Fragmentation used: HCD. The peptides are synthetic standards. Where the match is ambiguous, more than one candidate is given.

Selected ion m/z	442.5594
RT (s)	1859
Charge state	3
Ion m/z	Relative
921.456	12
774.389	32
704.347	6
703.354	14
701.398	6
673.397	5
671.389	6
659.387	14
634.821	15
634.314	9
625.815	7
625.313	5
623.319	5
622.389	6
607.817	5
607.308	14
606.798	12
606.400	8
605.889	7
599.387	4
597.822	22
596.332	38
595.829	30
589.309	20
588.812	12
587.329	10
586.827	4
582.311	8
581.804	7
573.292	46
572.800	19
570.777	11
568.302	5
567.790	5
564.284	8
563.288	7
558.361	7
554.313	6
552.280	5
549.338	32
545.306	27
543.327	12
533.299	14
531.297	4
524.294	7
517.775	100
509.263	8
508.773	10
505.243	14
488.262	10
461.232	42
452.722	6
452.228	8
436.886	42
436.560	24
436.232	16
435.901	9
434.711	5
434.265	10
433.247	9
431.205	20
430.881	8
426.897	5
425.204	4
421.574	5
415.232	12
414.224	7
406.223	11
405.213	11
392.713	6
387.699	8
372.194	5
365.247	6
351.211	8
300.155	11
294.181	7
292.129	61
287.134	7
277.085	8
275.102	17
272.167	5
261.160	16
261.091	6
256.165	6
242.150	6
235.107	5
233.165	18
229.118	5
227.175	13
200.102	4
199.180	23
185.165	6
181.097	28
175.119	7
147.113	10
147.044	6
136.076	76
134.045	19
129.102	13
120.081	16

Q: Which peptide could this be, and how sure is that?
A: YQIFANTGHFK
Confidence: 0.99

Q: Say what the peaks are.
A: 147.113 y1, 294.181 y2, 488.262 y4, 589.309 y5, 703.354 y6, 774.389 y7, 387.699 y7++, 921.456 y8, 461.232 y8++, 517.775 y9++, 581.804 y10++, 292.129 b2, 405.213 b3, 552.280 b4, 623.319 b5, 129.102 y1-H2O, 452.228 y8-H2O++, 452.722 y8-NH3++, 508.773 y9-H2O++, 509.263 y9-NH3++, 572.800 y10-H2O++, 573.292 y10-NH3++, 275.102 b2-NH3, 436.560 p-H2O+++, 436.886 p-NH3+++, 233.165 IF-CO internal, 242.150 QI internal, 261.160 IF internal, 287.134 ANT internal, 120.081 imm F, 136.076 imm Y, 582.311 y10++ isotope

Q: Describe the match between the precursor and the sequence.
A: Calculation gives m/z 442.5594, hence an error of 0.0 ppm.